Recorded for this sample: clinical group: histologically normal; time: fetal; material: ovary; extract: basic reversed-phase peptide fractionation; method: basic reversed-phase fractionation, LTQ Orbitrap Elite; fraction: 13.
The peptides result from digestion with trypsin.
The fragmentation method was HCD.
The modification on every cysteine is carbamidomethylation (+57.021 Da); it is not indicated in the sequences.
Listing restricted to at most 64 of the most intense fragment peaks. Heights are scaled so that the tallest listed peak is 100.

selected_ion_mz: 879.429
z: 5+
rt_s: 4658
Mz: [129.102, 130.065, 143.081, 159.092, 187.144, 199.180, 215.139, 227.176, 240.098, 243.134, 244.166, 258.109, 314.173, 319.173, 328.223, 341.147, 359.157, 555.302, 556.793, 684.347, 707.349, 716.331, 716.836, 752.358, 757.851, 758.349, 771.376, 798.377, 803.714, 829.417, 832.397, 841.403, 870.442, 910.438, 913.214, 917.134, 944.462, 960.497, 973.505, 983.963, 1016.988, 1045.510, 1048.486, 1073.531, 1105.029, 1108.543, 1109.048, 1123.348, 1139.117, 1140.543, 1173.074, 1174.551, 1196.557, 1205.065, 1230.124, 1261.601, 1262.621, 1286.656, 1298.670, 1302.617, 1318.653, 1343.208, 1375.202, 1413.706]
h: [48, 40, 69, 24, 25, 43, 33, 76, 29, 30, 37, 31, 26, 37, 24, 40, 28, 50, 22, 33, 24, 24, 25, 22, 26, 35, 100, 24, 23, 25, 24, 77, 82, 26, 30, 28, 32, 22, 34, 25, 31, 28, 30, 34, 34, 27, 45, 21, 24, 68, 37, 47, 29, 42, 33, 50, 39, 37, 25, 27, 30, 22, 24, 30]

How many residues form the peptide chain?
Its length is 38 residues.

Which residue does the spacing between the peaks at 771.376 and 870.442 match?
The gap comes to 99.066. The residue that fits is valine (V), residue mass 99.068.

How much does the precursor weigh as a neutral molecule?
4392.109 Da, found by subtracting 1.00728 from the m/z and multiplying the difference by 5.

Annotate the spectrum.
319.173 (y3 +GSR) | 555.302 (y5 +HV) | 684.347 (y6 +E) | 771.376 (y7 +S) | 870.442 (y8 +V) | 556.793 (y10^2+ +NK) | 1298.670 (y11 +W) | 1413.706 (y12 +D) | 707.349 (y12^2+) | 910.438 (y15^2+ +YKD) | 983.963 (y16^2+ +M(+15.99)) | 1048.486 (y17^2+ +E) | 1105.029 (y18^2+ +L) | 1140.543 (y19^2+ +A) | 1205.065 (y20^2+ +E) | 803.714 (y20^3+) | 1261.601 (y21^2+ +L) | 841.403 (y21^3+) | 143.081 (b2 +AA) | 944.462 (b9) | 1045.510 (b10 +T) | 1174.551 (b11 +E) | 1302.617 (b12 +Q) | 716.331 (b13^2+ +E) | 1108.543 (y19-64^2+) | 1196.557 (y20-17^2+) | 757.851 (b14-18^2+) | 758.349 (b14-17^2+) | 187.144 (internal TL-28) | 199.180 (internal LL-28) | 215.139 (internal TL) | 227.176 (internal LL) | 240.098 (internal EQ-18) | 243.134 (internal LE) | 258.109 (internal EQ) | 314.173 (internal LEA) | 328.223 (internal TLL) | 341.147 (internal TEQ-18) | 359.157 (internal TEQ) | 159.092 (imm W) | 716.836 (b13^2+ 13C) | 1109.048 (y19-64^2+ 13C)

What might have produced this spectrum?
AAASATREWTEQETLLLLEALEM(+15.99)YKDDWNKVSEHVGSR, 90%

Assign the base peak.
At m/z 771.376: y7, corresponding to the last 7 residues (SEHVGSR), charge 1+.